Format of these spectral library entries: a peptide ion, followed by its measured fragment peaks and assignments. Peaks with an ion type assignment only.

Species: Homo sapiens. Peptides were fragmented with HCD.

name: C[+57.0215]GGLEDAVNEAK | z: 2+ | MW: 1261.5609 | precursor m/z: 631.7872
#MZ  Abundance  annotation
129.102  18  y1-H2O
130.086  8  y1-NH3
133.043  22  a1
143.118  11  int(GL-CO)
147.113  14  y1
171.113  4  int(GL)
190.065  13  a2
201.087  5  int(EA)
214.118  3  int(VN)
215.139  7  int(LE-CO)
218.059  36  b2
218.150  21  y2
228.134  3  int(GGL)
243.134  15  int(LE)
244.093  10  int(NE)
275.081  100  b3
285.155  3  int(AVN)
286.140  3  int(DAV)
315.130  9  int(NEA)
316.114  5  int(EDA)
329.182  13  y3-H2O
343.161  3  int(VNE)
347.193  9  y3
358.160  5  int(LED)
360.170  18  a4
388.165  8  b4
414.199  5  int(AVNE)
415.182  5  int(GLED)
444.209  8  y4-NH3
461.235  40  y4
560.302  12  y5
614.221  3  b6-H2O
746.367  28  y7
857.399  11  y8-H2O
875.410  33  y8
988.494  9  y9
1102.539  10  y11
END
Posterior probability: 99%

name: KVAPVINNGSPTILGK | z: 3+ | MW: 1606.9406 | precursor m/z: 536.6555
#MZ  Abundance  annotation
129.102  22  y1-H2O
147.113  5  y1
169.134  7  int(PV-CO)
181.097  5  int(PT-H2O)
197.128  11  int(PV)
199.108  5  int(PT)
204.134  20  y2
228.134  7  int(IN)
229.093  8  int(NN)
268.165  7  int(VAP)
281.197  6  b3-H2O
294.181  8  int(PTI-H2O)
299.208  19  b3
310.212  11  int(PVI)
312.191  12  int(PTI)
314.705  27  y6++
317.218  28  y3
381.251  6  int(APVI)
396.261  6  b4
418.754  5  b8++
424.256  5  int(PVIN)
425.276  7  int(PTIL)
430.302  11  y4
438.750  6  b9-NH3++
447.264  11  b9++
467.335  10  a5
477.320  4  b5-H2O
478.306  4  b5-NH3
495.330  74  b5
531.352  10  y5
580.418  8  a6
608.413  35  b6
610.396  6  y6-H2O
628.403  100  y6
705.434  5  b7-NH3
715.435  16  y7
722.459  12  b7
754.448  5  y8-H2O
772.456  28  y8
869.475  8  y9-NH3
876.489  4  b9-NH3
886.500  16  y9
893.520  5  b9
980.556  4  b10
983.517  14  y10-NH3
1000.544  12  y10
END
Posterior probability: 99%

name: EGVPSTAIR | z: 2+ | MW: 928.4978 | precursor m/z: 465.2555
#MZ  Abundance  annotation
129.102  3  int(GV-CO)
157.097  4  int(GV)
159.076  2  a2
167.081  1  int(PS-H2O)
169.061  9  b2-H2O
175.119  7  y1
185.092  4  int(PS)
187.071  29  b2
197.128  2  int(VP)
258.144  3  a3
268.129  4  b3-H2O
286.139  6  b3
288.203  2  y2
313.684  3  y6-H2O++
322.689  53  y6++
357.176  2  int(PSTA)
359.239  4  y3
442.276  1  y4-H2O
460.287  13  y4
470.262  1  int(PSTAI)
529.307  1  y5-H2O
547.319  24  y5
626.363  3  y6-H2O
644.371  100  y6
800.460  1  y8
END
Posterior probability: 99%

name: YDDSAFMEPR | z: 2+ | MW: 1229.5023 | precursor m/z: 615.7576
#MZ  Abundance  annotation
120.081  4  immonium F
136.075  100  immonium Y
175.119  7  y1
185.055  4  int(DS-H2O)
203.066  4  int(DS)
251.102  31  a2
255.144  10  y2-NH3
256.092  6  int(DSA-H2O)
272.171  74  y2
274.103  3  int(DSA)
279.096  34  b2
300.082  6  int(DDS-H2O)
318.092  4  int(DDS)
383.204  3  y3-H2O
389.130  4  int(DDSA)
394.123  20  b3
401.214  15  y3
463.143  8  b4-H2O
481.155  7  b4
524.197  3  a5
532.254  40  y4
534.180  3  b5-H2O
552.191  4  b5
679.321  82  y5
750.358  46  y6
837.391  45  y7
934.413  5  y8-H2O
935.395  3  y8-NH3
952.417  75  y8
1049.431  4  y9-H2O
1067.445  38  y9
END
Posterior probability: 99%